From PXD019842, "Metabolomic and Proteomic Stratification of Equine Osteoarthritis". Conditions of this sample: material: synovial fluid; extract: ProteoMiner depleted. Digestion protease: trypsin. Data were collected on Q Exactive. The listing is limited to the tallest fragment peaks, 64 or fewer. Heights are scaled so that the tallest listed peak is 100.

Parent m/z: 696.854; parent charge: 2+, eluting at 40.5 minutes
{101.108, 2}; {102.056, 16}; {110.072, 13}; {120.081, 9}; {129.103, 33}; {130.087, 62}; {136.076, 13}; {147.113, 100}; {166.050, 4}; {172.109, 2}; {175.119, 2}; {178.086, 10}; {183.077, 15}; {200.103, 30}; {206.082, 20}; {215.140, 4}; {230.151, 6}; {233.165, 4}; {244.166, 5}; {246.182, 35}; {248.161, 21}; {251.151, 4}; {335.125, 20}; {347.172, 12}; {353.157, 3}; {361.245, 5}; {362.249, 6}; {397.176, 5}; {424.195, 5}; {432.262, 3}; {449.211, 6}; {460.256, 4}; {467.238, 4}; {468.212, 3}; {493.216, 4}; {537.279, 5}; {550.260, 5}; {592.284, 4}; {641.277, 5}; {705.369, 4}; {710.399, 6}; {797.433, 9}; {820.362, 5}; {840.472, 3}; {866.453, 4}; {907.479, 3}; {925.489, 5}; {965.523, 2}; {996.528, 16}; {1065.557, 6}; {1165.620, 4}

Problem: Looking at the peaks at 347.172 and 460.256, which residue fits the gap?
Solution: Here the gap is 113.084, a match for leucine or isoleucine (L/I) with its residue mass of 113.084.

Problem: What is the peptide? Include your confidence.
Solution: AQFILHSQAC(+47.98)VK
Estimated probability: 0.90

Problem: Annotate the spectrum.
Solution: 147.113 y1, 246.182 y2, 397.176 y3, 468.212 y4, 820.362 y7, 200.103 b2, 347.172 b3, 460.256 b4, 710.399 b6, 797.433 b7, 925.489 b8, 996.528 b9, 129.103 y1-18, 130.087 y1-17, 183.077 b2-17, 907.479 b8-18, 172.109 a2, 432.262 a4, 251.151 LH internal, 353.157 HSQ internal, 424.195 HSQA internal, 101.108 Imm-K, 110.072 Imm-H, 120.081 Imm-F